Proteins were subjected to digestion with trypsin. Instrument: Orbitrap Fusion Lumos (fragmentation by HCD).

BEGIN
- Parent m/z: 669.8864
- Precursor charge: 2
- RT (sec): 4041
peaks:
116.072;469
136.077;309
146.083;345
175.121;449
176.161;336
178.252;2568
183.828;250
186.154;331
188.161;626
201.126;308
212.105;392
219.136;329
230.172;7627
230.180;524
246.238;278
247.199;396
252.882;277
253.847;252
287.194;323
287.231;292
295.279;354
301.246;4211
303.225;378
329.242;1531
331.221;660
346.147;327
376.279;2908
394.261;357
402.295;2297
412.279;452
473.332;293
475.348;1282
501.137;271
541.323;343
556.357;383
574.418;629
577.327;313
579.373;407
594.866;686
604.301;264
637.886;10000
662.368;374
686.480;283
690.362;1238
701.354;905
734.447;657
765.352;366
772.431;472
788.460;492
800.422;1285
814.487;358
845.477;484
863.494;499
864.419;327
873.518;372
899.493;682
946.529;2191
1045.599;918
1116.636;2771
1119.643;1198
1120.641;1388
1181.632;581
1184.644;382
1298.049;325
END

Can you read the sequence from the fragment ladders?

A precursor at m/z 669.8864 with charge 2+ means a neutral mass of 1337.758 Da.

y series, C-terminal residue first, counted from water plus a proton (19.018):
y1 376.279: +357.261 = K(+229.16)
y2 475.348: +99.069 = V
y3 574.418: +99.070 = V
y4 734.447: +160.029 = C(+57.02)
y5 863.494: +129.047 = E
Step from the final y ion to the whole peptide (MH+): 475.27 = a gap that may be M(+15.99) + V, after taking off the terminal +229.16 (this step gives no order)

b series, read from the N-terminus, beginning at a proton (1.007):
b1 329.242: +328.235 = V with the terminal +229.16
b? 765.352: +436.110 = an unresolved gap
b? 864.419: +99.067 = V
Between the last b ion and the whole peptide (MH+ - H2O): 456.34 = a gap that may be K(+229.16) + V (this step gives no order)

Between the cleavages of b 329.242 and y 863.494, by the precursor mass: 147.04 = M(+15.99)

Match: (+229.16)-VM(+15.99)EC(+57.02)VVK(+229.16), calculated mass 1337.745 Da.

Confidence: 99%
Labelled peaks: [(230.172, "whole tag"), (301.246, "a1"), (329.242, "b1"), (376.279, "y1"), (412.279, "b2-CH4SO"), (475.348, "y2"), (541.323, "b3-CH4SO"), (574.418, "y3"), (577.327, "a3"), (637.886, "p-CH4SO(2+)"), (701.354, "b4-CH4SO"), (734.447, "y4"), (765.352, "b4"), (800.422, "b5-CH4SO"), (845.477, "y5-H2O"), (863.494, "y5"), (864.419, "b5"), (899.493, "b6-CH4SO"), (946.529, "y6-CH4SO")]